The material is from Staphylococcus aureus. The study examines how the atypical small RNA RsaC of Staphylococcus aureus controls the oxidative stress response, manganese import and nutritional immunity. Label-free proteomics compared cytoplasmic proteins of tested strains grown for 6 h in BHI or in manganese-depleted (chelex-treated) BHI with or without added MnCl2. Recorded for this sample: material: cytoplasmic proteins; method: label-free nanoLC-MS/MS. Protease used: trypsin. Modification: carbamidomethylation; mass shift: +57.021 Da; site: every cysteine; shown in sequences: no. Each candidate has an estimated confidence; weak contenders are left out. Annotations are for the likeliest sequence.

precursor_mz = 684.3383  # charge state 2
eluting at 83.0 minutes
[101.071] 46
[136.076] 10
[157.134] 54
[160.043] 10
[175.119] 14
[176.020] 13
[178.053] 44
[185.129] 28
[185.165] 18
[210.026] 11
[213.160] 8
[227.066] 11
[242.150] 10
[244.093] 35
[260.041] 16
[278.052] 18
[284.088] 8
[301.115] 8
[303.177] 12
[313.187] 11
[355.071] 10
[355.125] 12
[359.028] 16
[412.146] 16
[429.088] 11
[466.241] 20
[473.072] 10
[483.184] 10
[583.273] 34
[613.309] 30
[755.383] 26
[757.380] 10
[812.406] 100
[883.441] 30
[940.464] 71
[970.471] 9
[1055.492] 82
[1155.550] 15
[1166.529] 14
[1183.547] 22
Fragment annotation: 175.119 y1; 303.177 y2; 466.241 y3; 613.309 y4; 812.406 y7; 883.441 y8; 940.464 y9; 1055.492 y10; 1183.547 y11; 185.129 b2; 313.187 b3; 1166.529 y11-NH3; 583.273 y11-H2O^2; 157.134 a2; 242.150 int(LQ); 244.093 int(QD); 301.115 int(QDG); 101.071 imm Q; 136.076 imm Y
Rank 1: ALQDGAGAAFYQR, probability 0.99
Modified residues: none; Explained intensity: 68%; Backbone bonds with an ion: 9 of 12; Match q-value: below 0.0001; Measured neutral mass: 1366.662 Da